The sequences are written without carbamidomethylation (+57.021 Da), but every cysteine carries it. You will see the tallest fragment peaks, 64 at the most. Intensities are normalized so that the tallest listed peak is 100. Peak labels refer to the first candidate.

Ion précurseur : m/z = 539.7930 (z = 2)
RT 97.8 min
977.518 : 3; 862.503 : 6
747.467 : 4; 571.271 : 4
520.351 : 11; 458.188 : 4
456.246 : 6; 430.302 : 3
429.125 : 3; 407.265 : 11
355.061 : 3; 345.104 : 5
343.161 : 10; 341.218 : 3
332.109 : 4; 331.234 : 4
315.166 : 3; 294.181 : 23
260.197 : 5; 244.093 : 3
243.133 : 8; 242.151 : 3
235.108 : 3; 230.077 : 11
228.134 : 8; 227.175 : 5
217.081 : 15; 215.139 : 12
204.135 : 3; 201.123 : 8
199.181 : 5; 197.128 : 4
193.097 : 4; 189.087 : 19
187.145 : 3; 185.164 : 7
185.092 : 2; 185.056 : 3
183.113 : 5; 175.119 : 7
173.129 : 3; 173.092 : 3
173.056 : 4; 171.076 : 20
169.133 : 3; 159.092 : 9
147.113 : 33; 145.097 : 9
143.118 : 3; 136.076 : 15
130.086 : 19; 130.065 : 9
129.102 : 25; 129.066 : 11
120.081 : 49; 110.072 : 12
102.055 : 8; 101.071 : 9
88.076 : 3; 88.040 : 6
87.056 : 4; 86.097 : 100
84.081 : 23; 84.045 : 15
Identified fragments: {"147.113": "y1", "294.181": "y2", "407.265": "y3", "520.351": "y4", "862.503": "y7", "217.081": "b2", "332.109": "b3", "129.102": "y1-18", "130.086": "y1-17", "429.125": "b4-17", "189.087": "a2", "199.181": "internal IL-28", "227.175": "internal IL", "228.134": "internal NI", "230.077": "internal DN", "341.218": "internal NIL", "343.161": "internal DNI", "345.104": "internal DDN", "456.246": "internal DNIL", "458.188": "internal DDNI", "84.081": "imm K-17", "86.097": "imm L/I", "87.056": "imm N", "88.040": "imm D", "120.081": "imm F"}
Shortlist:
1) TDDNILLFK (0.99)
Calculated mass: 1077.5706 Da
Error: +0.8 ppm
Backbone bonds with an ion: 6 of 8
Protein's organism: Glycine max
Precursor neutral mass: 1077.571 Da

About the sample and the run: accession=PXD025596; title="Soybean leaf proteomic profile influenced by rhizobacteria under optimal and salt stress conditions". Biological source: Glycine max. Recorded for this sample: material: leaf; setting: growth chamber, vermiculite; time: 28 days after planting. The enzyme used for digestion was trypsin. Acquisition instrument: Q Exactive HF.